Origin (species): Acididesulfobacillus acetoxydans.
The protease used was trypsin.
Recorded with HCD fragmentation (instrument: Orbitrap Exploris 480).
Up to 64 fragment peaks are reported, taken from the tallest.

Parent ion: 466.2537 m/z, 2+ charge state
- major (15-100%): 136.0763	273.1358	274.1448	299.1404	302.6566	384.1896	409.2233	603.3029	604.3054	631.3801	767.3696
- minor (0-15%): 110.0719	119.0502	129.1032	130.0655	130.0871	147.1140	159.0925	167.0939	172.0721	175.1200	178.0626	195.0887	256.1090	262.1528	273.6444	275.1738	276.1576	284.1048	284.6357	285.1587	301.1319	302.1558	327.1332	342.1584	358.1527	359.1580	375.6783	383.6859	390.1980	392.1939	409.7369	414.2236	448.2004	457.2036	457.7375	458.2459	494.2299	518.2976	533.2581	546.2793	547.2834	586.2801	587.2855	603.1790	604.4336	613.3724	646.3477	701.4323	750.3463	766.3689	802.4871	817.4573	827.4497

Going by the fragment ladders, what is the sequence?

Precursor (2+) at m/z 466.2537: neutral mass 930.493 Da.

y ladder, starting at 19.018 for water plus a proton, read from the C-terminus:
y1 147.1140: +128.0962 = K
y? 275.1738: +128.0598 = a gap, perhaps Q, or A + G
y? 390.1980: +115.0242 = D
y? 518.2976: +128.0996 = K
y? 631.3801: +113.0825 = L/I
y? 817.4573: +186.0772 = W
From the final y ion to the full peptide (MH+): 114.04 = N

Partial sequence: NWLKD<gap 128.0598>K. Read L as L or I.

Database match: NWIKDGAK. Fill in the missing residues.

Gap 128.0598 -> GA (128.059)
Its calculated mass is 930.492 Da, and the precursor gives 930.493.

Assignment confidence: 99%
Annotation: y6 at 631.3801, a2 at 273.1358, y5 at 518.2976, y1-18 at 129.1032, b2 at 301.1319, y4 at 390.1980, y3 at 275.1738, imm W at 159.0925, y1 at 147.1140, y1-17 at 130.0871, y7 at 817.4573, y6-18 at 613.3724, b2-17 at 284.1048
Probable co-eluting peptide: YYGHFSR [z=2] - y1 at 175.1200, y2 at 262.1528, y3 at 409.2233, y4 at 546.2793, y5 at 603.3029, y6 at 766.3689